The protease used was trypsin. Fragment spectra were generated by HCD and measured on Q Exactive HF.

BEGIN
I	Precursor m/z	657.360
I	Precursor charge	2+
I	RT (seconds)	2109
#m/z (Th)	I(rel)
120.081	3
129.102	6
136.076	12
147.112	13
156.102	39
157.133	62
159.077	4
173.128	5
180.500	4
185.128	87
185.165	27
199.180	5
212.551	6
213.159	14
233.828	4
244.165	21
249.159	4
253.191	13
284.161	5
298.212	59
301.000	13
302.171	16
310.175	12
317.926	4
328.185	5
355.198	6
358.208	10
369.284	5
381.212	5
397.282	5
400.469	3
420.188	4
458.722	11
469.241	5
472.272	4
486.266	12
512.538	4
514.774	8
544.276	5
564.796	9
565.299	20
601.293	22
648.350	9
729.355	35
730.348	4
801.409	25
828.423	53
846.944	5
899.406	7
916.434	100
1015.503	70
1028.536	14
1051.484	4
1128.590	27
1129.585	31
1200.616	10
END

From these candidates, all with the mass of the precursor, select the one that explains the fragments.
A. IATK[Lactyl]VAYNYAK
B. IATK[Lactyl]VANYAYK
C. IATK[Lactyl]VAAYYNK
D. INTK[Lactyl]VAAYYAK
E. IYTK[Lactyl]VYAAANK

IATK[Lactyl]VANYAYK, labeled B.

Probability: 90%
Fragment annotation:
129.102 y1-H2O
136.076 Y immonium
147.112 y1
157.133 a2
185.128 b2
310.175 y2
381.212 y3
420.188 int(ANYA)
472.272 int(ATK[Lactyl]V)
514.774 y8++
544.276 y4
565.299 y9++
648.350 precursor-H2O++
729.355 y6
828.423 y7
1028.536 y8
1129.585 y9
1200.616 y10